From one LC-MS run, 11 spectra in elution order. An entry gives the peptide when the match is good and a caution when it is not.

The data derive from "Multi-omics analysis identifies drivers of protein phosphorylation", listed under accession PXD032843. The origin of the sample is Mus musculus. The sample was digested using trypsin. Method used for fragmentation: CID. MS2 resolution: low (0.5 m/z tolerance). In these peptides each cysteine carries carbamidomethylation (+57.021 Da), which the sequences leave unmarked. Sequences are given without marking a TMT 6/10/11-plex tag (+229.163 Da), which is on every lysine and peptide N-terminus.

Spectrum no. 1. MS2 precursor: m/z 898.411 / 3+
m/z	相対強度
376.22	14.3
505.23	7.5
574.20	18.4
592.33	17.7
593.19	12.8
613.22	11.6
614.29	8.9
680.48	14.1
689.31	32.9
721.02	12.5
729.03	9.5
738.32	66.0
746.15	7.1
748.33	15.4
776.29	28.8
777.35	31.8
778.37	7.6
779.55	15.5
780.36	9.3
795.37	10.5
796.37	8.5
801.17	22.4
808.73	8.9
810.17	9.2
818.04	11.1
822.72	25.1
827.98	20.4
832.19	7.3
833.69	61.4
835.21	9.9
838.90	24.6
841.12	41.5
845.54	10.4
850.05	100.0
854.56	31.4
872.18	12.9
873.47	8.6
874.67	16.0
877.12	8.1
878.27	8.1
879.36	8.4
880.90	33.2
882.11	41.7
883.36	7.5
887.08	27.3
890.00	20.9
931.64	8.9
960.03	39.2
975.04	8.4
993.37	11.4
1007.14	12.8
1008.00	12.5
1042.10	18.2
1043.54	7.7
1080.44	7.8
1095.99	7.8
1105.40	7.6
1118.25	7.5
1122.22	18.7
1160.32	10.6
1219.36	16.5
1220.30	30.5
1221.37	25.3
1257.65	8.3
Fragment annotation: 376.22 y1 | 505.23 y2 | 592.33 y3 | 613.22 b5 | 689.31 y10++ or y11-H3PO4++ | 738.32 y11++ | 746.15 y12-H3PO4++ | 776.29 b6 | 779.55 b15-H3PO4++ | 795.37 y12++ | 833.69 y14-H3PO4++ or b7 | 838.90 y13++ | 872.18 b16++ | 882.11 y15-H3PO4++ or y14++ | 1219.36 b11
Possible peptides:
#1 TGGPAYGPSSDPST(ph)ASETESEK | 0.40
#2 TGGPAYGPSSDPSTAS(ph)ETESEK | 0.40
#3 TGGPAYGPSSDPS(ph)TASETESEK | 0.20
Source protein: RNA-binding protein FXR2 (Fxr2, Q9WVR4)

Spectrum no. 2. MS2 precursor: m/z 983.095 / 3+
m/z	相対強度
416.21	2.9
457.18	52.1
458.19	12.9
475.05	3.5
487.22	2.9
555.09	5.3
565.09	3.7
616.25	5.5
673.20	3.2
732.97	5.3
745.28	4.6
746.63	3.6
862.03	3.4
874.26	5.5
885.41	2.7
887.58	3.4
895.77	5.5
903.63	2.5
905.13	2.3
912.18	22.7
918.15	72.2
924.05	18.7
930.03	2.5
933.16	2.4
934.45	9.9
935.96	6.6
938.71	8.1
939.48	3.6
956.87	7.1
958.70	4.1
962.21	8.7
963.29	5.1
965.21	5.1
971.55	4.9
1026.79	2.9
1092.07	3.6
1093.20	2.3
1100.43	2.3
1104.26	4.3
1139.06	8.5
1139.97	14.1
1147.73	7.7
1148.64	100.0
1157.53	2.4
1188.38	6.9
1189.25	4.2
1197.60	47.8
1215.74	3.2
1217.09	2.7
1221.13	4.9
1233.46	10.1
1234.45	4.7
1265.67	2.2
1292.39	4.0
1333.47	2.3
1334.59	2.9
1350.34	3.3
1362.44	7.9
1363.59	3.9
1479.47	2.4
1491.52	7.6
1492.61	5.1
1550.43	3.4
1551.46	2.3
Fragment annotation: 457.18 b3-H3PO4 | 458.19 b3-H3PO4 isotope | 555.09 b3 | 673.20 y6 | 895.77 y16-H3PO4++ | 924.05 y17-H3PO4++ | 962.21 y8 | 963.29 y8 isotope | 1148.64 y20++ or y10
Possible peptides:
#1 SGT(ph)PPRPGS(ph)VTNMQADECTATPQR | 0.30
#2 SGT(ph)PPRPGSVT(ph)NMQADECTATPQR | 0.15
#3 S(ph)GTPPRPGS(ph)VTNMQADECTATPQR | 0.15
#4 S(ph)GTPPRPGSVT(ph)NMQADECTATPQR | 0.10

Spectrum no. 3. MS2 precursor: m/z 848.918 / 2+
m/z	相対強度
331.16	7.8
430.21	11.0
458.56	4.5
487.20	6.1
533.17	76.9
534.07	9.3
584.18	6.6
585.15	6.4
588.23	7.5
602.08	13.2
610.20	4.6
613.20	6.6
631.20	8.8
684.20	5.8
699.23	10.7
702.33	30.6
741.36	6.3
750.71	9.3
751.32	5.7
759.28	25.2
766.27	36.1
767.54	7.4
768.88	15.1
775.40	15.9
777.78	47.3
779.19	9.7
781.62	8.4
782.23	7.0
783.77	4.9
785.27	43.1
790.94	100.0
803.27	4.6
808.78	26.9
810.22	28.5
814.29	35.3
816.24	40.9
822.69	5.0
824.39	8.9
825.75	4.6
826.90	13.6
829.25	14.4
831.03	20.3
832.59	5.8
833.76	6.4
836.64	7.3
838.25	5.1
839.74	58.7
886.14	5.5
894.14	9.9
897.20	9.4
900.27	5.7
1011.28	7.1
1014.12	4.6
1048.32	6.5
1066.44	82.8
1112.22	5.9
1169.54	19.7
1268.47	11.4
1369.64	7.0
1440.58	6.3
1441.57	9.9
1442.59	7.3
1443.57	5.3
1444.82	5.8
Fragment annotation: 331.16 b1 | 430.21 b2 | 487.20 b3 | 533.17 y5 | 534.07 y5 isotope | 588.23 b4 | 602.08 y6-H3PO4 | 699.23 y7-H3PO4 | 702.33 b5 | 775.40 a6 | 779.19 y7-H2O | 785.27 b6-H2O | 803.27 b6 | 839.74 parent-H2O++ | 894.14 y8 | 897.20 y9-H3PO4 | 900.27 b7 | 1011.28 y10-H3PO4 | 1066.44 b9-H3PO4 | 1169.54 y12-H3PO4 | 1268.47 y13-H3PO4
Possible peptides:
#1 TVGTNTPPS(ph)PGFGR | 0.70
#2 TVGTNT(ph)PPSPGFGR | 0.30
Source protein: Tensin-1 (Tns1, E9Q0S6)

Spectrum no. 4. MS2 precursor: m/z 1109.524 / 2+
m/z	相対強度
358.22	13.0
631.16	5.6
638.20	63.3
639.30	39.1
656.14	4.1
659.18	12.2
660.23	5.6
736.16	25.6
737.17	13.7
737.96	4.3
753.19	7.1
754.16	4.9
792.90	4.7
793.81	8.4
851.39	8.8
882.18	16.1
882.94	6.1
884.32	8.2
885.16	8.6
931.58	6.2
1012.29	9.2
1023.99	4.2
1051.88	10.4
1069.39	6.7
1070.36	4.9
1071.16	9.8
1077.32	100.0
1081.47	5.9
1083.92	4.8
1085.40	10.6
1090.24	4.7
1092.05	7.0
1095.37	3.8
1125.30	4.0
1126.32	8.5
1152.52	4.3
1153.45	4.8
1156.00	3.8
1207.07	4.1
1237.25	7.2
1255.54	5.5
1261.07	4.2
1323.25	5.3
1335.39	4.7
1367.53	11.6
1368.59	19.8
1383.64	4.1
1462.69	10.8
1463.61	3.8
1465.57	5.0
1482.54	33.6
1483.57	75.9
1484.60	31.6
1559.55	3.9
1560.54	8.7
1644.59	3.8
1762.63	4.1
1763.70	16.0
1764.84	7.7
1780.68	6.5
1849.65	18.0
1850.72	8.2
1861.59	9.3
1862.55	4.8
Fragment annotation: 358.22 b1 | 638.20 y6-H3PO4 | 659.18 b4 | 660.23 b4 isotope | 736.16 y6 | 737.17 y6 isotope | 753.19 y7-H3PO4 | 851.39 y7 | 882.18 y17-H3PO4++ or y16++ | 884.32 b6 | 1367.53 b11 | 1462.69 y13 | 1463.61 y13 isotope | 1465.57 b12-NH3 | 1482.54 b12 | 1559.55 y14 | 1763.70 y16 | 1764.84 y16 isotope
Possible peptides:
#1 QPGFPQPSPSDDPSLS(ph)PR | 0.80
#2 QPGFPQPSPSDDPS(ph)LSPR | 0.20
Source protein: Protein phosphatase 1 regulatory subunit 14A (Ppp1r14a, Q91VC7)

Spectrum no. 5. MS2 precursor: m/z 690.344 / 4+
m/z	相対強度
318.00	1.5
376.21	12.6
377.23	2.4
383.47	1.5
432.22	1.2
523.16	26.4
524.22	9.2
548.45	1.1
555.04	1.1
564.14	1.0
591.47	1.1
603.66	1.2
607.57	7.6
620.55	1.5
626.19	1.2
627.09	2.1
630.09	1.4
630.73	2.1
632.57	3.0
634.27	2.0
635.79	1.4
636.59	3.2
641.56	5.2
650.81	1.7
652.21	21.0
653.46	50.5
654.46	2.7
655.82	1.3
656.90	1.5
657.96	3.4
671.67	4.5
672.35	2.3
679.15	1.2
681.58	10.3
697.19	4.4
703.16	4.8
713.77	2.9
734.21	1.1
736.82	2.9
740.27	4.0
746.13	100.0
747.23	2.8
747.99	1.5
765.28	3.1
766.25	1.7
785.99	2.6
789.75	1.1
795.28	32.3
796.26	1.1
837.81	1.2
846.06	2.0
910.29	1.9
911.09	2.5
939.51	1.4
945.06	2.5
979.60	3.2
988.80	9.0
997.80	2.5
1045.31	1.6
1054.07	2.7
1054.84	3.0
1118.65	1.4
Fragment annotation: 376.21 y1 | 377.23 y1 isotope | 523.16 y2 | 524.22 y2 isotope | 634.27 y3-H2O | 652.21 y3 | 671.67 b9++ | 746.13 b17+++ | 795.28 b18+++ | 988.80 b15-NH3++ or b15-H2O++ | 1054.07 b16++
Possible peptides:
#1 ELSHS(ph)PPRENSFESSLEFK | 0.75
#2 ELS(ph)HSPPRENSFESSLEFK | 0.15
#3 ELSHSPPRENS(ph)FESSLEFK | 0.05
Source protein: Serine/arginine repetitive matrix protein 2 (Srrm2, Q8BTI8)

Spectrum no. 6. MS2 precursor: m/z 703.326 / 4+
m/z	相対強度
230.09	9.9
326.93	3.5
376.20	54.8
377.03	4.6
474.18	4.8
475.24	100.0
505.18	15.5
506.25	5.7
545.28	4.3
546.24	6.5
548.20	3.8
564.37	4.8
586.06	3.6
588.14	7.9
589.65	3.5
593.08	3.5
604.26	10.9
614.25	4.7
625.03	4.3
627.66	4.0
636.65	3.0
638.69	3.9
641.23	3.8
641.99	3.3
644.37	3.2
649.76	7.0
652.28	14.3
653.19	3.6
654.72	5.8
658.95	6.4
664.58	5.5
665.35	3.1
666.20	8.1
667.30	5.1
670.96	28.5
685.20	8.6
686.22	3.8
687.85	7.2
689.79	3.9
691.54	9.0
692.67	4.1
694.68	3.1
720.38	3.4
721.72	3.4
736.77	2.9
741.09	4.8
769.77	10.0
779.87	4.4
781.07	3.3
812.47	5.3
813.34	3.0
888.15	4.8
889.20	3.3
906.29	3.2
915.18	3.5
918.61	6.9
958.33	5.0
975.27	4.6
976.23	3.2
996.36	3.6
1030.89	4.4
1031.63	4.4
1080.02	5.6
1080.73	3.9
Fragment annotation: 376.20 y1 | 377.03 y1 isotope | 505.18 y2 | 506.25 y2 isotope | 604.26 b4 | 652.28 y3 | 653.19 y3 isotope | 666.20 b10++ | 975.27 b7 | 976.23 b7 isotope
Possible peptides:
#1 SLSSGFS(ph)PEEAQQQDEEFEK | 0.70
#2 SLS(ph)SGFSPEEAQQQDEEFEK | 0.05
#3 SLSS(ph)GFSPEEAQQQDEEFEK | 0.05
#4 S(ph)LSSGFSPEEAQQQDEEFEK | 0.05
Source protein: 182 kDa tankyrase-1-binding protein (Tnks1bp1, P58871)

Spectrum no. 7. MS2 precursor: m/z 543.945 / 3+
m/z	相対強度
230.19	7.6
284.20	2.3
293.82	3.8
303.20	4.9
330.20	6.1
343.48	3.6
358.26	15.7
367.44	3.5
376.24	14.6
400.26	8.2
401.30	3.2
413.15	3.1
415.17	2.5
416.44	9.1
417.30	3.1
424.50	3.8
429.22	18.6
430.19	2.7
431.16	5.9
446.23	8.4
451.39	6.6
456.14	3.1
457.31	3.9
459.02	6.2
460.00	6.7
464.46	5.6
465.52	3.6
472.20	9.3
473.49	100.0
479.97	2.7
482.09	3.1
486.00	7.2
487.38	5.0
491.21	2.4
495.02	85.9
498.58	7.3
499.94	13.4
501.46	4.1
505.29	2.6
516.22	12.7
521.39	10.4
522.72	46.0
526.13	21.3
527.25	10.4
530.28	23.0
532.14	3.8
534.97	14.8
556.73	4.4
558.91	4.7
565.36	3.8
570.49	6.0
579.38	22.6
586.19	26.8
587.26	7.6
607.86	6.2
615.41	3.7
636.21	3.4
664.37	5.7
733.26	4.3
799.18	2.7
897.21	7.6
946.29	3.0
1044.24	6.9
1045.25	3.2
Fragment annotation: 400.26 b6-H3PO4++ | 456.14 y4-NH3 | 473.49 b7-H3PO4++ or y4 | 522.72 b7++ | 530.28 b8-H3PO4++ | 579.38 b8++ | 586.19 y5 | 587.26 y5 isotope | 615.41 b10-H3PO4++ | 733.26 y6 | 799.18 b6-H3PO4 | 897.21 b6 | 946.29 b7-H3PO4 | 1044.24 b7 | 1045.25 b7 isotope
Possible peptides:
#1 SLS(ph)ADNFIGIQR | 0.90
#2 S(ph)LSADNFIGIQR | 0.10
Chemical formula: C65[13C]4H114N18[15N]O24P | Source protein: Cyclin-Y-like protein 1 (Ccnyl1, D3YUJ3) | Residues whose order the peaks leave open: S1-N6, G9-R12

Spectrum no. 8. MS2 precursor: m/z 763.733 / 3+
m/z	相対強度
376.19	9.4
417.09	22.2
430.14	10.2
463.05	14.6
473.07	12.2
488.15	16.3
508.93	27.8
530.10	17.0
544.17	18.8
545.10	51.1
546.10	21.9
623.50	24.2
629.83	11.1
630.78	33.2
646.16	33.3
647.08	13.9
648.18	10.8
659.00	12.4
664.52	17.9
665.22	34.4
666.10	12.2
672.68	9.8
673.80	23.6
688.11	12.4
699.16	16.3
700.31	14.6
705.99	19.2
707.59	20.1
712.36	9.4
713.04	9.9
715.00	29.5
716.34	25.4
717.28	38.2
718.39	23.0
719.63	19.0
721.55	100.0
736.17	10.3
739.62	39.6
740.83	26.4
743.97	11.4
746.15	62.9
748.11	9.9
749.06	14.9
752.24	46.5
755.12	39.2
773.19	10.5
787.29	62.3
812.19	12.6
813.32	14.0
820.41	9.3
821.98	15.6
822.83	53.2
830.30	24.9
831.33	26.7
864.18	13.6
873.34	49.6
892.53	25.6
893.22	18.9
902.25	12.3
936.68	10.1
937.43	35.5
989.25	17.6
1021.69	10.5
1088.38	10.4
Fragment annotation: 417.09 y3 | 488.15 y4 | 545.10 y5 | 546.10 y5 isotope | 630.78 b10++ | 646.16 y6 | 647.08 y6 isotope | 672.68 y14++ | 673.80 b11++ | 717.28 y7 | 718.39 y7 isotope | 721.55 b12-H2O++ | 787.29 b13++ | 813.32 y8-NH3 or b14-H2O++ | 822.83 b14++ | 830.30 y8 | 873.34 b15++ | 892.53 b16-H2O++ | 937.43 b17++
Possible peptides:
#1 VLT(ph)PPQAAGDSILATGANQR | 0.95
#2 VLTPPQAAGDS(ph)ILATGANQR | 0.05
Chemical formula: C92[13C]4H163N27[15N]O34P | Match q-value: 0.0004 | Source protein: PHD finger protein 12 (Phf12, Q5SPL2) | Residues whose order the peaks leave open: V1-Q6, A7-D10, N18-R20

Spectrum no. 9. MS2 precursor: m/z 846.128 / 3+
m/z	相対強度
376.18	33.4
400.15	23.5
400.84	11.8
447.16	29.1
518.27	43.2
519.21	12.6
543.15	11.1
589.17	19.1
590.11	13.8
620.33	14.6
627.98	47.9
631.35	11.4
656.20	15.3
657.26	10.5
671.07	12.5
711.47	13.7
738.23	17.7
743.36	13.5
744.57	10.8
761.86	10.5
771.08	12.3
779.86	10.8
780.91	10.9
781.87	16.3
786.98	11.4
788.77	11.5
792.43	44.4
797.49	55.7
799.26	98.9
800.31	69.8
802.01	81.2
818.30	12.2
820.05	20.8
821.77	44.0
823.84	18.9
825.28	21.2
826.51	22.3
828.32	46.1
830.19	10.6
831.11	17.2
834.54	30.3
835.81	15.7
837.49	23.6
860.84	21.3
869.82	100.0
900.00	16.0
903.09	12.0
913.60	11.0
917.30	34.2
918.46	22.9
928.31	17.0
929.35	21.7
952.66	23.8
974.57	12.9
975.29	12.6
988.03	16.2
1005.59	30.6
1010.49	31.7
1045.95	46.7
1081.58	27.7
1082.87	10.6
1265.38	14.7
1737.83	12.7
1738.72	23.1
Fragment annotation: 376.18 y1 | 400.15 y6++ | 447.16 y2 | 518.27 y3 | 519.21 y3 isotope | 543.15 b3 | 589.17 y4 | 627.98 y10++ | 656.20 b4 | 711.47 y11++ | 743.36 b5 | 761.86 y12++ | 799.26 y6 | 869.82 b14++ | 928.31 y7 | 974.57 b16++ | 1010.49 b17++ | 1045.95 b18++ | 1737.83 b14
Possible peptides:
#1 TLVLSSSPTS(ph)PTQEPLAAAK | 0.80
#2 TLVLSSS(ph)PTSPTQEPLAAAK | 0.10
#3 TLVLSSSPT(ph)SPTQEPLAAAK | 0.05
Source protein: Rab-3A-interacting protein (Rab3ip, Q68EF0)

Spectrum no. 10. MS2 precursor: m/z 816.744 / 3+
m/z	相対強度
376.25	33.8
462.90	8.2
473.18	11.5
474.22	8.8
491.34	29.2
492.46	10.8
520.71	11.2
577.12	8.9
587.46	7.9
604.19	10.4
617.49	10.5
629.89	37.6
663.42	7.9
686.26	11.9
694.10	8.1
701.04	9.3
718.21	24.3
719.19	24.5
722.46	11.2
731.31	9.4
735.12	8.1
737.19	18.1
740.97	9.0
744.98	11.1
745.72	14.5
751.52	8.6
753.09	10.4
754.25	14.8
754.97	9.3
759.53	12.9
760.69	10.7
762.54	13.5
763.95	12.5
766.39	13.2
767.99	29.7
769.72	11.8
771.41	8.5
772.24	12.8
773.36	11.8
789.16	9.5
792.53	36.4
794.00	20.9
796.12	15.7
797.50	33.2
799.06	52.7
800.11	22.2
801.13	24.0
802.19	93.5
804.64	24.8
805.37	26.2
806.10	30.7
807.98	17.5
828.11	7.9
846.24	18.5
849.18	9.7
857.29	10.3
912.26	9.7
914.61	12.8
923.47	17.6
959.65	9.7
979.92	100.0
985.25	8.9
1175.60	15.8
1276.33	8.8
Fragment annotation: 376.25 y1 | 473.18 y2-H2O | 491.34 y2 | 492.46 y2 isotope | 604.19 y3 | 629.89 b8-H2O++ | 718.21 y4 | 802.19 b11++ | 846.24 y5 | 959.65 y6 | 979.92 b14++ or y14-H2O++ | 1276.33 b8
Possible peptides:
#1 ELFDDPSY(ph)VNIQNLDK | 0.55
#2 ELFDDPS(ph)YVNIQNLDK | 0.45
Source protein: SHC-transforming protein 1 (Shc1, P98083)

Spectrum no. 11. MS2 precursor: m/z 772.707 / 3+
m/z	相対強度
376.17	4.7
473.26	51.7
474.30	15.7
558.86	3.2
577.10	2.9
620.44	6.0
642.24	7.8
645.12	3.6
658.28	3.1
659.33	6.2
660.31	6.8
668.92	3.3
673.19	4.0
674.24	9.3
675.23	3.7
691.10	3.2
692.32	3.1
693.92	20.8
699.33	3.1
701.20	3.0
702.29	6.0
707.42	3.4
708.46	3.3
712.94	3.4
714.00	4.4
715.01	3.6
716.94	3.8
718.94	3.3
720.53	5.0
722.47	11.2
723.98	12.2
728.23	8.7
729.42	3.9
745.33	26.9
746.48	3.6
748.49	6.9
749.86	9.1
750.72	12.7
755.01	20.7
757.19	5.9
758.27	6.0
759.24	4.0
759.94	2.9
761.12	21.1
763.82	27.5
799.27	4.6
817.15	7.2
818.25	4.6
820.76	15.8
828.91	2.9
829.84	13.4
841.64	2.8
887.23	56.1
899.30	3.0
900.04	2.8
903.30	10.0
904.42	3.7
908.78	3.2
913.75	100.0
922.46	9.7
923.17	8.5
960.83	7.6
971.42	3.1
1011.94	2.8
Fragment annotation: 473.26 y2 | 474.30 y2 isotope | 659.33 y3 | 693.92 b10++ | 707.42 b5-H3PO4 | 750.72 b11++ | 829.84 b13++ | 913.75 y13++
Possible peptides:
#1 SSSM(ox)S(ph)YVDGFIGTWPK | 0.30
#2 SSS(ph)M(ox)SYVDGFIGTWPK | 0.20
#3 SS(ph)SM(ox)SYVDGFIGTWPK | 0.15
#4 S(ph)SSM(ox)SYVDGFIGTWPK | 0.15